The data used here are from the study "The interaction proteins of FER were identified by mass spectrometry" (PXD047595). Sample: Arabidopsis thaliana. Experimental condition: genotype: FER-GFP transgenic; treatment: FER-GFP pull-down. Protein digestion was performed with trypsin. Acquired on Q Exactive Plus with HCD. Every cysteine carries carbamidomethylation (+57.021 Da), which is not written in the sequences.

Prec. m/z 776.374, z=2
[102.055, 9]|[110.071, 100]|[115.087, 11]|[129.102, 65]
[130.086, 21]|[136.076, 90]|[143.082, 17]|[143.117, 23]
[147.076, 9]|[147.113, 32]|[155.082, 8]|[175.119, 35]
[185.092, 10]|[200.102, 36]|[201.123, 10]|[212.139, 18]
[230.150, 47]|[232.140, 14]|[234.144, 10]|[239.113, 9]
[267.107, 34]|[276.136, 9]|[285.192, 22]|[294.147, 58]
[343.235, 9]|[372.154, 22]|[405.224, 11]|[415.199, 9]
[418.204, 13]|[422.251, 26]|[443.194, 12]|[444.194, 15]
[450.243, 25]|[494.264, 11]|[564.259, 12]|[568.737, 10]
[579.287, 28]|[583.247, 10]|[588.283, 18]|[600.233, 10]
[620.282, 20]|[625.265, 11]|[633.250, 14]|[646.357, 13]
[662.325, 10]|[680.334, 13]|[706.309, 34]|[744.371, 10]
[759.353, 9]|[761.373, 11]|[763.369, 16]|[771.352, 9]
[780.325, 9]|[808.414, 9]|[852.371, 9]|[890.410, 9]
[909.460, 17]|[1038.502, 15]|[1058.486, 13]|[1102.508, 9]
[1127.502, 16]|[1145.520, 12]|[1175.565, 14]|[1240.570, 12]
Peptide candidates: {"AAGIHETTYNSIM[+15.9949]K": "99%"}
Modified residues: oxidation on M13
Formula: C66H106N18O23S
Monoisotopic mass: 1550.7399 Da
Matched intensity: 68%
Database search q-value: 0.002
Observed mass: 1550.733 Da
Assigned peaks: 147.113 y1, 294.147 y2, 494.264 y4, 1102.508 y9, 620.282 y10++, 143.082 b2, 200.102 b3, 450.243 b5, 579.287 b6, 680.334 b7, 1058.486 b10, 1145.520 b11, 129.102 y1-H2O, 130.086 y1-NH3, 230.150 y2-CH4SO, 276.136 y2-H2O, 343.235 y3-CH4SO, 808.414 y7-CH4SO, 909.460 y8-CH4SO, 1038.502 y9-CH4SO, 1175.565 y10-CH4SO, 588.283 y10-CH4SO++, 662.325 b7-H2O, 763.369 b8-H2O, 1127.502 b11-H2O, 564.259 b11-H2O++, 115.087 a2, 422.251 a5, 744.371 prec-CH4SO++, 201.123 int(SI), 239.113 int(HE-CO), 267.107 int(HE), 102.055 Imm-E, 110.071 Imm-H, 136.076 Imm-Y